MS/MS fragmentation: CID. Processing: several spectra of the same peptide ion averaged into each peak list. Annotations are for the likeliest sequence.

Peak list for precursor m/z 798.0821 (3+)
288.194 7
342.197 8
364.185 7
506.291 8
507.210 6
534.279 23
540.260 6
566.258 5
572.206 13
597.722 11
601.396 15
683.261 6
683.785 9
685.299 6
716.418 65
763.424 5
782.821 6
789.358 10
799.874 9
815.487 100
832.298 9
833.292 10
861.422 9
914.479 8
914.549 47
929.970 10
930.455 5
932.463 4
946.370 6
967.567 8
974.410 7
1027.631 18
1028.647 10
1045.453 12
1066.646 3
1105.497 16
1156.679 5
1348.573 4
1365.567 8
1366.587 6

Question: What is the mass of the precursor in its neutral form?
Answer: 2391.224 Da, found by subtracting 1.00728 from the m/z and multiplying the difference by 3.

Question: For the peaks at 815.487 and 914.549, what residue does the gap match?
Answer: Subtraction gives 99.062, which matches the residue mass of valine (V) (99.068).

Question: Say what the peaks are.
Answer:
y2	288.194
int(EIV)	342.197
b3	364.185
a5	506.291
b5	534.279
int(PTEED)	572.206
y5	601.396
y6	716.418
y7	815.487
b8	861.422
y8	914.549
y16 2+	929.970
y9	1027.631
y9 isotope	1028.647
b10	1105.497
y10	1156.679
b12	1365.567
b12 isotope	1366.587

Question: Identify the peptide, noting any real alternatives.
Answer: YVTGLPTEEDMEIVVDTIVLR - 0.99

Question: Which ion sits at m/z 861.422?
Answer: The peak at m/z 861.422 is assigned to b8, which represents the first 8 residues (YVTGLPTE), charge 1+.